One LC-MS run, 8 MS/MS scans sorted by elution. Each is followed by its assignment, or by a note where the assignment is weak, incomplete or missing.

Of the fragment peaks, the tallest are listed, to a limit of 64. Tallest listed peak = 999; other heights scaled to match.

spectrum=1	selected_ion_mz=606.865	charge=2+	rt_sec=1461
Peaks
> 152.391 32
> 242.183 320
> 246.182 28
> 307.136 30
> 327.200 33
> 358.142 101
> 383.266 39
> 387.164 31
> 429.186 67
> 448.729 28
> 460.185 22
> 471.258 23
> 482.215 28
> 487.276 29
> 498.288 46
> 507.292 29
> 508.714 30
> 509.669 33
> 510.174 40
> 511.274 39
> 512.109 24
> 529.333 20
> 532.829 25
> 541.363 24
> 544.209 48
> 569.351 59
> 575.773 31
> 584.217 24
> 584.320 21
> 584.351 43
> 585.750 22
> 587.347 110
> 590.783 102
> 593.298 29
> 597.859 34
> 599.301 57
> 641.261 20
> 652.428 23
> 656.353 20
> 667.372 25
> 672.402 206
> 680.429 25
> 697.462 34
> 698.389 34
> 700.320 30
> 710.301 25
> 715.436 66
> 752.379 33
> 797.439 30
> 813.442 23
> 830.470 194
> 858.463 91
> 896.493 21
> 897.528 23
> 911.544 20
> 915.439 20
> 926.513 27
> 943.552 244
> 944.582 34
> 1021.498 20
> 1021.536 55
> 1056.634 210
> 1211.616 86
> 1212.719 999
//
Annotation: no assignments
Sequence: not identified

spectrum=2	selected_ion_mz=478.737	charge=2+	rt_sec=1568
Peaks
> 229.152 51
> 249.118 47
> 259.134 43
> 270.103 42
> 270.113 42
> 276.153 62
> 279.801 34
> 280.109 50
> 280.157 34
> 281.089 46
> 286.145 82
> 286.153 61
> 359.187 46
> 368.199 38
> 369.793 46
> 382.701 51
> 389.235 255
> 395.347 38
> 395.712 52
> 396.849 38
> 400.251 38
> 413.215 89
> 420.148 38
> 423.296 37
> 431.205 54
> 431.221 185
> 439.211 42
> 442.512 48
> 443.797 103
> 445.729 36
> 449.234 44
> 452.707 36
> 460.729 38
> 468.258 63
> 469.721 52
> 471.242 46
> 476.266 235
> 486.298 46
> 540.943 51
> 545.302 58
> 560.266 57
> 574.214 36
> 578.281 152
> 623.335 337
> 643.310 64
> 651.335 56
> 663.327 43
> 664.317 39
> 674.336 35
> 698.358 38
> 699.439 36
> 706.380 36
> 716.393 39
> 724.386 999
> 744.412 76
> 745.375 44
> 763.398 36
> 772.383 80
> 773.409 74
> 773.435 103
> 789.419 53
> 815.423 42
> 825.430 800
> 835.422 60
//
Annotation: y2 +EK = 276.153, y3 +L = 389.235, y4 +S = 476.266, y5 +F = 623.335, y6 +T = 724.386, y7 +T = 825.430, y7++ = 413.215, y6-H2O = 706.380, internal-TFSL = 449.234
Sequence: MTTFSLEK 0.98
Mods: none
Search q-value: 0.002

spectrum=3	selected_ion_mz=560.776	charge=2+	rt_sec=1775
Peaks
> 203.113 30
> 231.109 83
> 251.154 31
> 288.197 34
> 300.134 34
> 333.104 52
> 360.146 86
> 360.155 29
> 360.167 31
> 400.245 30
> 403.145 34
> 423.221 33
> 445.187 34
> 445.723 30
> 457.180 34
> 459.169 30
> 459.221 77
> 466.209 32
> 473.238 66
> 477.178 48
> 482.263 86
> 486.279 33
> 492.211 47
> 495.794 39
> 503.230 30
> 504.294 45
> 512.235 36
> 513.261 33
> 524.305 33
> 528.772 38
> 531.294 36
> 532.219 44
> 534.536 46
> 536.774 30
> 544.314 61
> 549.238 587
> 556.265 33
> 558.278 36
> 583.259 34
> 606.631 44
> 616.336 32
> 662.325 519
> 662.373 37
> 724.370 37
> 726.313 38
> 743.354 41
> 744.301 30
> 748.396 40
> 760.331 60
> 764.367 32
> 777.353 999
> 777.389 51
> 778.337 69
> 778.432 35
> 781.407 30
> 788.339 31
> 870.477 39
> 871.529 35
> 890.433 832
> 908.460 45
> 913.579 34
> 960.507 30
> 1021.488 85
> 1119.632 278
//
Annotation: y4 = 492.211, y5 +G = 549.238, y6 +L = 662.325, y7 +D = 777.353, y8 +I = 890.433, y8++ = 445.723, y9 +M = 1021.488, b4 = 459.221, y3-H2O = 360.167, y5-NH3 = 532.219, y7-NH3 = 760.331, internal-MID = 360.155, internal-LGNC(+57.02) = 445.187, internal-MIDL = 473.238
Sequence: VMIDLGNC(+57.02)AK 0.90
Mods: carbamidomethylation on C8
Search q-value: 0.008

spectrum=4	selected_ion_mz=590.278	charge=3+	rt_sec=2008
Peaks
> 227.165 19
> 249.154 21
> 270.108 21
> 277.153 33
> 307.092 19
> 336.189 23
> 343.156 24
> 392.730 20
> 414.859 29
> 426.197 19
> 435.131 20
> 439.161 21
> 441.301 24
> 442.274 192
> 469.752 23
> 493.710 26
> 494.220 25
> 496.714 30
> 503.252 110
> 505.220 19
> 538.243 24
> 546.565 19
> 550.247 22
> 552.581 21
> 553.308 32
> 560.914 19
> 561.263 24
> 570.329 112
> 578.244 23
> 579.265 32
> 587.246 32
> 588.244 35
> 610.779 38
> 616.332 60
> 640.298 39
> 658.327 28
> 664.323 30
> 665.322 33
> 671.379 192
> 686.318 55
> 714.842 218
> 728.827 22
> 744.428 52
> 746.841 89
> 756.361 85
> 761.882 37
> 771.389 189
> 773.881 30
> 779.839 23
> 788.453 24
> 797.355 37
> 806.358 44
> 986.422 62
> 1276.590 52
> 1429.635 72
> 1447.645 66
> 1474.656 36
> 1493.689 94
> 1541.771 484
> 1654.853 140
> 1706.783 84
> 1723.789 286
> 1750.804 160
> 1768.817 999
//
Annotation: no assignments
Sequence: no peptide assigned

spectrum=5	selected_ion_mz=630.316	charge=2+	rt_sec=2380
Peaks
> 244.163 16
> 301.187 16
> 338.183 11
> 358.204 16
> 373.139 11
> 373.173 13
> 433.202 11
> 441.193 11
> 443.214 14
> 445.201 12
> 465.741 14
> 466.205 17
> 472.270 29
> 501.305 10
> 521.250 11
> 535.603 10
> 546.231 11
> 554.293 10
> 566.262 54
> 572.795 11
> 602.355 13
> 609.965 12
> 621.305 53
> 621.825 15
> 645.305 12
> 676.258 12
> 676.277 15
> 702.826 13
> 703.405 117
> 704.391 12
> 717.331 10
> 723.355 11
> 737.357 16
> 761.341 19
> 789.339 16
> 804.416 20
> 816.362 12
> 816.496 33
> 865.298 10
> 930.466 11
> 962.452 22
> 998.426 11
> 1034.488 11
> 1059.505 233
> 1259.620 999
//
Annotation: no assignments
Sequence: unknown

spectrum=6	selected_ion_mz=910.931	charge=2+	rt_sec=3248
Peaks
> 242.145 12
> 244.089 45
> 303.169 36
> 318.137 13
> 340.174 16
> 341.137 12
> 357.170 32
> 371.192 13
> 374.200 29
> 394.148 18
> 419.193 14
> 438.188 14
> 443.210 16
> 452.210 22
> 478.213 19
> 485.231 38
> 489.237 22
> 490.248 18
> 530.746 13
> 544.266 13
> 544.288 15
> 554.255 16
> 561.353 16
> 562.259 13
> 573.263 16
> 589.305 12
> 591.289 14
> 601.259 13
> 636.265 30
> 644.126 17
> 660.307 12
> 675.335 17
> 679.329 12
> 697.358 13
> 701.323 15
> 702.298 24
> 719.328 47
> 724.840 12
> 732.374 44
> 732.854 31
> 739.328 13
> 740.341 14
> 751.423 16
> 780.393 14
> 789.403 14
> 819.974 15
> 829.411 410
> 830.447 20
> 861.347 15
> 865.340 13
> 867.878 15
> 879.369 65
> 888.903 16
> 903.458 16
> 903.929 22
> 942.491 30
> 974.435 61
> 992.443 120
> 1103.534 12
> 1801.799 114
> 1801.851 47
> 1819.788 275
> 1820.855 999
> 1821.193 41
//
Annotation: no assignments
Sequence: not identified

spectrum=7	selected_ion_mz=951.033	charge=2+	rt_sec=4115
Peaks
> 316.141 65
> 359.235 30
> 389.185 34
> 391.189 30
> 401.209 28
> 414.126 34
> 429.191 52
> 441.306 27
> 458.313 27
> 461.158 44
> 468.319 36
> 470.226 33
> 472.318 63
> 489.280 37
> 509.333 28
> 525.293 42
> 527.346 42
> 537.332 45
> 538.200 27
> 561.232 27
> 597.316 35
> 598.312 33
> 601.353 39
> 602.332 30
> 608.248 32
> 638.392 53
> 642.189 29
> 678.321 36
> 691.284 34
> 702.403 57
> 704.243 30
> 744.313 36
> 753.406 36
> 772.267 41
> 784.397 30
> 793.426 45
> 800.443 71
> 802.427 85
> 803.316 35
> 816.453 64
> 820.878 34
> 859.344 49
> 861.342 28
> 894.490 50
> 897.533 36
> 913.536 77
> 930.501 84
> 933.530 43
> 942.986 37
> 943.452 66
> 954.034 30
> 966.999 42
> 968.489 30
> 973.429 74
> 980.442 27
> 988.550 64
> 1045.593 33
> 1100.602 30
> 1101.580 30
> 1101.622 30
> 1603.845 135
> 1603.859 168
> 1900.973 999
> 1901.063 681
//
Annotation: y6 = 702.403, y9 +GTQ = 988.550, y10 +I = 1101.622, y16 = 1603.859, y16++ = 802.427, y18++ +AI = 894.490, b5 = 468.319, b9 = 800.443, b10 +I = 913.536, y16-H2O++ = 793.426, b6-H2O = 537.332, b7-H2O = 638.392, parent = 1901.063
Sequence: IAILGSTGSIGTQTLDVVR 0.90
Mods: none
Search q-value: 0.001

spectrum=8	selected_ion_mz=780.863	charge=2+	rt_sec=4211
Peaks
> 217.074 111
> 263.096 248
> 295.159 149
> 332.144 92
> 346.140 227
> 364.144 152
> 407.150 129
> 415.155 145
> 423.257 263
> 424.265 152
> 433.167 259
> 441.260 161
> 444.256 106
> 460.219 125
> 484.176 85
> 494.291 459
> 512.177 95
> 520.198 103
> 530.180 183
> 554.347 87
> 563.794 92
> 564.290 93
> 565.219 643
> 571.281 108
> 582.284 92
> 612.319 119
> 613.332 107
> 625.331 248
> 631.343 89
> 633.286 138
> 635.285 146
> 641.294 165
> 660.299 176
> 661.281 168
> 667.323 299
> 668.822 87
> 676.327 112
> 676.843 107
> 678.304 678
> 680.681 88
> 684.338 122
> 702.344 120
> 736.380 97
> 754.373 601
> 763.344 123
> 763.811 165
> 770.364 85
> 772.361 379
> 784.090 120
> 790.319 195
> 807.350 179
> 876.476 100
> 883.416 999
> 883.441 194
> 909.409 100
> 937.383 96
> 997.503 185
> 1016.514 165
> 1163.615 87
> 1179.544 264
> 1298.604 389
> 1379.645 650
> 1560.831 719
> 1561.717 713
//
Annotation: no assignments
Sequence: none found

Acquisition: Digestion of the proteins employed trypsin.